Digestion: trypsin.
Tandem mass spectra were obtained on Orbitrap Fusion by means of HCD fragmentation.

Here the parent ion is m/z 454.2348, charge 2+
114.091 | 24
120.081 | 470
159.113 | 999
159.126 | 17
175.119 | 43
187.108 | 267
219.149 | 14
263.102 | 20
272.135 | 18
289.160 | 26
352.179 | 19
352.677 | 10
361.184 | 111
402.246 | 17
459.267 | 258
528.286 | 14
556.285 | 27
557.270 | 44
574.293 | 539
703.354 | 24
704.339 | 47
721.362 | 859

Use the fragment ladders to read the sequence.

Neutral mass 906.455 Da (precursor m/z 454.2348, 2+).

The y ladder begins at 19.018 (water plus a proton) and is read from the C-terminus:
y1 175.119: +156.101 = R
y2 289.160: +114.041 = N
y3 402.246: +113.086 = L/I
y4 459.267: +57.021 = G
y5 574.293: +115.026 = tentatively D
y6 721.362: +147.069 = F
Step from the final y ion to the whole peptide (MH+): 186.10 = perhaps S + V (order unknown)

From these steps alone: {186.10}F{115.026}GLNR. Mass does not tell L from I, so L stands for either.

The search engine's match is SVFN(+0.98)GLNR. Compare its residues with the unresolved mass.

186.10 = SV (calculated 186.100)
115.026 = N(+0.98) (calculated 115.027)
Peptide mass: 906.456 Da (calculated).

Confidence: very strong, 99%
Fragment annotation:
120.08	imm F
159.11	a2
175.12	y1
187.11	b2
263.10	internal FN(+0.98)
272.14	y2-17
289.16	y2
361.18	y6^2
402.25	y3
459.27	y4
557.27	y5-17
574.29	y5
704.34	y6-17
721.36	y6